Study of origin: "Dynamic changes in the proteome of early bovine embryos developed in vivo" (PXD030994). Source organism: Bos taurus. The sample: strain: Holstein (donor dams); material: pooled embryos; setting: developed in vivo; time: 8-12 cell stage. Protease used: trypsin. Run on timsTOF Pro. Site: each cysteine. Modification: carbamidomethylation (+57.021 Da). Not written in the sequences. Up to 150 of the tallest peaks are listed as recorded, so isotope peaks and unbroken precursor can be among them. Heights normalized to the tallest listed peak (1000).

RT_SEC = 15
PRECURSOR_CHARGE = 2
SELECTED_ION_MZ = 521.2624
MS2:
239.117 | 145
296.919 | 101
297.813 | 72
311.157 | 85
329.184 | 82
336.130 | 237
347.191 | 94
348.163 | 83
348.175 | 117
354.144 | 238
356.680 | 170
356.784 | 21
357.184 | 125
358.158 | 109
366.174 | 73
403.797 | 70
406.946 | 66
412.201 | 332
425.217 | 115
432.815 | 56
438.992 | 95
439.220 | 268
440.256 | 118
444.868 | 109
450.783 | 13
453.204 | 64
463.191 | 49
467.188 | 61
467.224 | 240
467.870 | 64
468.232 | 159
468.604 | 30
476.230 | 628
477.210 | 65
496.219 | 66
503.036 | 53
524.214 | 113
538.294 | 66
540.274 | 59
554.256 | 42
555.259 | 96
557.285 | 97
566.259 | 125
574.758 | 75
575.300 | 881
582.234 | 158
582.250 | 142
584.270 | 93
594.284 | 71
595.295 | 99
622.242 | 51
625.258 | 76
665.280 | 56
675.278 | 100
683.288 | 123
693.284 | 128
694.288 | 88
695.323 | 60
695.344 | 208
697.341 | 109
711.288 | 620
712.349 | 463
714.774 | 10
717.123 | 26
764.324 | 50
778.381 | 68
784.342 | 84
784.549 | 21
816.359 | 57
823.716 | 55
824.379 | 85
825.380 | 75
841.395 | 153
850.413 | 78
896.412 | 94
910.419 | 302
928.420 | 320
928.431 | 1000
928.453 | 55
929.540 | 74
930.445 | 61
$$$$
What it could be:
1. ISEHVEEAK, 0.99
Mods: none
Error: -3.4 ppm
Intensity explained: 49%
From protein: Syntaxin-3 (STX3, A0AAA9TUV7)
Residues: 49-57
Protein's organism: Bos taurus
Residues the ladder does not order: A8-K9
Peak assignments:
329.18	y3-H2O
347.19	y3
348.16	EHV-H2O internal
348.18	b6^2+
356.68	y6^2+
357.18	y6^2+ isotope
358.16	VEE internal
366.17	EHV internal
412.20	y7-H2O^2+
453.20	SEHV internal
467.22	b4
468.23	b4 isotope
476.23	y4
557.29	y5-H2O
575.30	y5
695.34	b6
712.35	y6
824.38	b7
825.38	b7 isotope
841.40	y7
910.42	y8-H2O
928.43	y8